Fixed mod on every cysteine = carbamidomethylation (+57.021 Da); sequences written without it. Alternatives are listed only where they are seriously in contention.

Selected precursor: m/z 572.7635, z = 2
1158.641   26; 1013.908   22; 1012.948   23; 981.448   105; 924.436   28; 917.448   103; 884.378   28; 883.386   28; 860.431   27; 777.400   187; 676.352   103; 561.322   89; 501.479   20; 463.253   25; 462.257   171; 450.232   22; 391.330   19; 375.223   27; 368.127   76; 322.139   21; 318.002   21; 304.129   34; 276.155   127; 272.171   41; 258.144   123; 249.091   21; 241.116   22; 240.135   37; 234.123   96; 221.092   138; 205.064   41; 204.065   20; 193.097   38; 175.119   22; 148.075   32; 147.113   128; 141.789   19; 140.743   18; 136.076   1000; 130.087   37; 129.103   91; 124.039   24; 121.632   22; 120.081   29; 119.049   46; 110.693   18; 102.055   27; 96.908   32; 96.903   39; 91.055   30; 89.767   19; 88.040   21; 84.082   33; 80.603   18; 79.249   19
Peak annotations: y1 147.11 | y2 276.16 | y3 375.22 | y4 462.26 | y5 561.32 | y6 676.35 | y7 777.40 | y8 924.44 | y9 981.45 | b2 221.09 | b3 368.13 | y1-18 129.10 | y1-17 130.09 | y2-18 258.14 | y8-64 860.43 | b3-64 304.13 | a2 193.10 | internal GM(ox) 205.06 | internal M(ox)T 249.09 | Imm-K-17 84.08 | Imm-D 88.04 | Imm-E 102.06 | Imm-Y 136.08
Proposed peptide: YGM(ox)TDVSVEK (99%)
Mods: oxidation on M3
Molecular formula: C48H77N11O19S
Error: +0.6 ppm
Explained intensity: 74%
Backbone bonds with an ion: 9 of 9
Protein match: Bicarbonate-binding protein (NIES30_08905, A0A1U7J6Q7)
Residues: 80-89
Observed mass: 1143.512 Da

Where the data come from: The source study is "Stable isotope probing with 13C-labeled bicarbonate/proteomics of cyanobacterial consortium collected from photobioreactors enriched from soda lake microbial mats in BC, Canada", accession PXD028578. The specimen is from Phormidium sp. OSCR. Conditions of this sample: material: cell pellet; treatment: 13C-bicarbonate (2% 13C); setting: stirred photobioreactor, 16:8 h light:dark. The proteins were cleaved with trypsin. Measured on Q Exactive (HCD).